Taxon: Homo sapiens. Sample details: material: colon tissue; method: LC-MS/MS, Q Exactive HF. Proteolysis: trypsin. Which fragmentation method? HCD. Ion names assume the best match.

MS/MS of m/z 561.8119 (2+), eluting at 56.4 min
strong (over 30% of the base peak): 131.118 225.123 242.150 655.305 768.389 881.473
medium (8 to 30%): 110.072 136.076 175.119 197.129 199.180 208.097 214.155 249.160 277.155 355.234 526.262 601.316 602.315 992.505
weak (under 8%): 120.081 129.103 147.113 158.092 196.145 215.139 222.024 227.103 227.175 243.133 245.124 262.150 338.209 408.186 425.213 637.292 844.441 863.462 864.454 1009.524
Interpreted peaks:
Y immonium 136.076
y1-NH3+ 158.092
y1+ 175.119
internal LL-CO 199.180
a2+ 214.155
internal LE-CO 215.139
b2-NH3+ 225.123
internal LL 227.175
b2+ 242.150
internal LE 243.133
y2-NH3+ 245.124
y2+ 262.150
b3-NH3+ 338.209
b3+ 355.234
y3-NH3+ 408.186
y3+ 425.213
y4+ 526.262
y5-H2O+ 637.292
y5+ 655.305
y6+ 768.389
b7-NH3+ 844.441
y7-H2O+ 863.462
y7-NH3+ 864.454
y7+ 881.473
y8-NH3+ 992.505
y8+ 1009.524
Proposed peptide: LQLLETYSR
Match confidence: confident, 99%
Formula: C50H83N13O16
Monoisotopic mass: 1121.6081 Da
Explained intensity: 74%
Protein: NADPH oxidase organizer 1 (NOXO1, Q8NFA2)
Organism: Homo sapiens
Observed mass: 1121.609 Da
Order not fixed by the main ion series: none